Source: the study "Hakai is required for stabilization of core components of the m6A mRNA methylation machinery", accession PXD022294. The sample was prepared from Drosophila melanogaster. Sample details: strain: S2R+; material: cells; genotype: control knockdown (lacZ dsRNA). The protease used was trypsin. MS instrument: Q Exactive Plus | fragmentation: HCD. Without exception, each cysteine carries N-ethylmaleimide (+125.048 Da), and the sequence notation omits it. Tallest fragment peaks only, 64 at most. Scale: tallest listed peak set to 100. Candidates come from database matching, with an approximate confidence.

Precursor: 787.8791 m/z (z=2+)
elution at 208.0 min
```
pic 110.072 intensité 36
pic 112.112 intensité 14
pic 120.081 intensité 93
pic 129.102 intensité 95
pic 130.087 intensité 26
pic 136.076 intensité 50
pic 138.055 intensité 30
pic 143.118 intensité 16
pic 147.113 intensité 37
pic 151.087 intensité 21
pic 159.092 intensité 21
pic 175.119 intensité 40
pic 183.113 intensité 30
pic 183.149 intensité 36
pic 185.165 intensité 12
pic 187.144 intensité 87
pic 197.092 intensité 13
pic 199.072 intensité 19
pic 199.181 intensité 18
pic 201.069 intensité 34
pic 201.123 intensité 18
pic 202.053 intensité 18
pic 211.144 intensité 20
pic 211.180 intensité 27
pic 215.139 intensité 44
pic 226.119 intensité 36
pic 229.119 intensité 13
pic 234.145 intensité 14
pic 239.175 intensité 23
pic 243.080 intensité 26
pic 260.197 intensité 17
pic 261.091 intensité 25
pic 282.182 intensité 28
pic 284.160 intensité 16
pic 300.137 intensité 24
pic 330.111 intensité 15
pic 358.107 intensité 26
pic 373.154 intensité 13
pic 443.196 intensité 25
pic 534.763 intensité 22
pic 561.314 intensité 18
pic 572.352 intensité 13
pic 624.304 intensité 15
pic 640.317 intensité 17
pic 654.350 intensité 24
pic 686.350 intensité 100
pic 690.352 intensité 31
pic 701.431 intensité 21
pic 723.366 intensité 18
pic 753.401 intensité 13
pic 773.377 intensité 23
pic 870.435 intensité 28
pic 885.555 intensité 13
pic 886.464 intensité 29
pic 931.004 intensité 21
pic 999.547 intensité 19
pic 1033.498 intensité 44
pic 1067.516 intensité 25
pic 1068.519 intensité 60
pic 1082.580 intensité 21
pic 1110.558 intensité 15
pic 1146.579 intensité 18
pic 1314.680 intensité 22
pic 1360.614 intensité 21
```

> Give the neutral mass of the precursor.
(m/z − 1.00728) × 2 = 1573.744 Da.

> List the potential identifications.
TLCVYFVENFSK
Posterior probability: 99%

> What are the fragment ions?
129.102: y1-H2O
120.081: F immonium
187.144: a2
136.076: Y immonium
215.139: b2
1033.498: y8
147.113: y1
870.435: y7
130.087: y1-NH3
443.196: b3
1360.614: y10
723.366: y6
624.304: y5
234.145: y2
Probable second peptide in the scan: TTPQM[Oxidation]ILLCAWR (2+, m/z 787.40): y1 175.119, y5 773.377, y6 886.464, y7 999.547, y8 1146.579